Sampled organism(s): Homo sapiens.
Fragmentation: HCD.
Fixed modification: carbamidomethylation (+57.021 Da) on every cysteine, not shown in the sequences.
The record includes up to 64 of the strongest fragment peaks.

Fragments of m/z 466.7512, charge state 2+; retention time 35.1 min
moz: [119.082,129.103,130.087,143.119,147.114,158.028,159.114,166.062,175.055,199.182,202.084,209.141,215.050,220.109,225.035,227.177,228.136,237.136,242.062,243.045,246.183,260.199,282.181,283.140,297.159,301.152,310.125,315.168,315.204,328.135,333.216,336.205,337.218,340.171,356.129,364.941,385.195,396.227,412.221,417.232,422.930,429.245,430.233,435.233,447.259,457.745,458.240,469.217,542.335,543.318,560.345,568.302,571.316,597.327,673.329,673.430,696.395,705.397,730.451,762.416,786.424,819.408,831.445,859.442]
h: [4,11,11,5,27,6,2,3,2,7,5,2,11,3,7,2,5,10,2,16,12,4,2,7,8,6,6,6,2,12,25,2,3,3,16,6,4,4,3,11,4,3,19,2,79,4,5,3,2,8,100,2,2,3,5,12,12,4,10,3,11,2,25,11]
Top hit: (ac)-CGLINSVK
Match confidence: 99%
PTMs: acetylation on the N-terminus
Theoretical neutral mass: 931.4797 Da
Explained intensity: 63%
Species: Homo sapiens
Observed mass: 931.488 Da
Residues the ladder does not order: none
Explained peaks:
mz,ion
129.103,y1-18
130.087,y1-17
147.114,y1
175.055,a1
199.182,internal LI-28
202.084,internal NS
227.177,internal LI
228.136,internal IN
242.062,b2-18
246.183,y2
283.140,internal NSV-18
297.159,internal INS-18
301.152,internal NSV
315.168,internal INS
315.204,y3-18
333.216,y3
337.218,y6^2
429.245,y4-18
430.233,y4-17
447.259,y4
457.745,prec-18^2
458.240,prec-17^2
542.335,y5-18
543.318,y5-17
560.345,y5
673.430,y6
730.451,y7